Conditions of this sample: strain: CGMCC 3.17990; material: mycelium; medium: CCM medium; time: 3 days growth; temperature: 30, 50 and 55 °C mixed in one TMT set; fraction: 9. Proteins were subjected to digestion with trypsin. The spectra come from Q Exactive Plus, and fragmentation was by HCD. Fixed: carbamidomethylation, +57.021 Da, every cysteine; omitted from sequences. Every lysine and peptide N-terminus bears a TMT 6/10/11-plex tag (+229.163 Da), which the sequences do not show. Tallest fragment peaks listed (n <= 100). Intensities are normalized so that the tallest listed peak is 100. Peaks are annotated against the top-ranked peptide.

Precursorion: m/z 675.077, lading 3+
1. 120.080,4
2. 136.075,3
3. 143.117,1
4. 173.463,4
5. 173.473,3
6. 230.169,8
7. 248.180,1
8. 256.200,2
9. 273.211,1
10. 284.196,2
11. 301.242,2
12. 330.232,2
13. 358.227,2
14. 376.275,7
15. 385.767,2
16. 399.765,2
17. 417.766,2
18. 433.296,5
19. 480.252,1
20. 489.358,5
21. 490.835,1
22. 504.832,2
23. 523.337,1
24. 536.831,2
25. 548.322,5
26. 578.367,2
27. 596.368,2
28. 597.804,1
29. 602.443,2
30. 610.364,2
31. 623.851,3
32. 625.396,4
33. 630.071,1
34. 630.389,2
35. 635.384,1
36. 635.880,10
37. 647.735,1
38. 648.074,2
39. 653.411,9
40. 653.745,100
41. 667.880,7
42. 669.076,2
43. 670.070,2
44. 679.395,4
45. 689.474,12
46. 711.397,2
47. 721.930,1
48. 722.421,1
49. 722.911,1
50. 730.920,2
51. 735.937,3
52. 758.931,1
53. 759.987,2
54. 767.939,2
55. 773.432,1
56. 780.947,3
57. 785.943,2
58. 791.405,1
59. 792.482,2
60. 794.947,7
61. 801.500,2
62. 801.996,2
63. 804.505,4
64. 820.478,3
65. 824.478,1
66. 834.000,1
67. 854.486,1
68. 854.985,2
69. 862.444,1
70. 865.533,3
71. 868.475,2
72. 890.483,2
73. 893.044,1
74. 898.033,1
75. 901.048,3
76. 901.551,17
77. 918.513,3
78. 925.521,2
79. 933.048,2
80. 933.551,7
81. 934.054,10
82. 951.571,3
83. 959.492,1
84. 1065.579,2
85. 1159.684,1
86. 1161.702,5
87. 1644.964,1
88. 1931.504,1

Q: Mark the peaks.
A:
* 653.745 = precursor-CH4SO^3
* 689.474 = y4
* 230.169 = tag ion
* 376.275 = y1
* 933.551 = y6-H2O
* 667.880 = b7^2
* 1161.702 = y8
* 489.358 = y2
* 120.080 = F immonium
* 804.505 = y5
* 951.571 = y6
* 358.227 = b1
* 711.397 = b8^2
* 330.232 = a1
* 669.076 = precursor-H2O^3
* 610.364 = b6^2
* 759.987 = y9^2
* 536.831 = b5^2
* 767.939 = b9^2
* 602.443 = y3
* 824.478 = b10^2
* 758.931 = b9-H2O^2

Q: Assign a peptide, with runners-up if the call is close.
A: QM(ox)KPLFDSLIK (high, 99%)